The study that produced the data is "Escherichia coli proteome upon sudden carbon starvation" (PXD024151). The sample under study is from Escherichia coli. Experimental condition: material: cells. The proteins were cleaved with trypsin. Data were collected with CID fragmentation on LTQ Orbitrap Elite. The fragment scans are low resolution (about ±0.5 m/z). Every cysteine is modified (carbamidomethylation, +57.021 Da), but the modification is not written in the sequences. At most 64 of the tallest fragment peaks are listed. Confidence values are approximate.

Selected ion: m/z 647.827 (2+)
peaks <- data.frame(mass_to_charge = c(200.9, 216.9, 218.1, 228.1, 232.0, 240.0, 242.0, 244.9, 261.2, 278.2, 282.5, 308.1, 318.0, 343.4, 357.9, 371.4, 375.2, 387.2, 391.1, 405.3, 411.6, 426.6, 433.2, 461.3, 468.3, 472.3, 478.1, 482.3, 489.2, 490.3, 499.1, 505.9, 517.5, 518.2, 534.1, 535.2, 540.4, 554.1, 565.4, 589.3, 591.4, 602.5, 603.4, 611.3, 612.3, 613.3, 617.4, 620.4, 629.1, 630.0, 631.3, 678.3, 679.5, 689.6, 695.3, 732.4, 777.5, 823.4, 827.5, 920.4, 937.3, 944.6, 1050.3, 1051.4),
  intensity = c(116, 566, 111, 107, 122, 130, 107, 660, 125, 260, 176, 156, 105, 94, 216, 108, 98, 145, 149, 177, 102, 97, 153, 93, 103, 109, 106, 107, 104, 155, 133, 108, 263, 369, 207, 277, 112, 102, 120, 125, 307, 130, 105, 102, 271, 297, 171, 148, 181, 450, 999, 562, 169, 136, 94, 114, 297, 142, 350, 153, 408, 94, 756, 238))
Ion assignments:
mz,ion
1050.3,y9
244.9,b2
216.9,a2
678.3,y6
937.3,y8
518.2,b4
591.4,y5 or y10²⁺
777.5,y7
1051.4,y9 isotope
617.4,b5
679.5,y6 isotope
920.4,b8
375.2,y3
Peptide: IMLCVSDTIDK
Estimated confidence: 0.98
Next best: nothing close
Mods: only the fixed ones | Order not fixed by the main ion series: I1-M2, S6-T8, I9-K11